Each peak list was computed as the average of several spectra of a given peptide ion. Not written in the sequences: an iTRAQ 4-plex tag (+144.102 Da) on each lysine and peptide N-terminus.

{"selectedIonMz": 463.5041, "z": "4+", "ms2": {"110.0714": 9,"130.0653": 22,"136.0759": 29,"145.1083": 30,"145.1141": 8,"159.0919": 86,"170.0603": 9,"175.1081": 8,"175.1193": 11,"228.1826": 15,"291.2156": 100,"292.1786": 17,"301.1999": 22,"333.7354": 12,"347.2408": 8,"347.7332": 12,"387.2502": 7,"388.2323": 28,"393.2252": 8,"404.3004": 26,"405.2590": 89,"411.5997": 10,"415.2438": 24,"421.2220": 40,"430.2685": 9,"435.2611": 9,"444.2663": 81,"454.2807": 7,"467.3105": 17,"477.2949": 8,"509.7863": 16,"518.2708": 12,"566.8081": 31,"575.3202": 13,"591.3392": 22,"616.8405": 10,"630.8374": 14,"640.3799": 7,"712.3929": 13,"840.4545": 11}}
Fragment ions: 291.22 is y1 +K | 405.26 is y2 +N | 591.34 is y3 +W | 292.18 is b1 +F | 421.22 is b2 +E | 518.27 is b3 +P | 444.27 is b5²⁺ +PK | 509.79 is b6²⁺ +M | 566.81 is b7²⁺ +N | 630.84 is b8²⁺ +Q | 387.25 is y2-H2O | 388.23 is y2-NH3 | 435.26 is b5-H2O²⁺ | 393.23 is a2 | 467.31 is int PPK | 712.39 is int PPKMN | 840.45 is int PPKMNQ | 159.09 is imm(W) | 145.11 is whole tag
Match: FEPPKMNQWNK [confident, 99%]
Chemical formula: C77[13C]9H131N20[15N]3O20S; Bond coverage: 9 of 10; From protein: Cytoadherence-linked asexual protein 3.1 (CLAG3.1, O77310); Organism: Plasmodium falciparum

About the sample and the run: Sample origin: Plasmodium falciparum. Precursor fragmentation: HCD.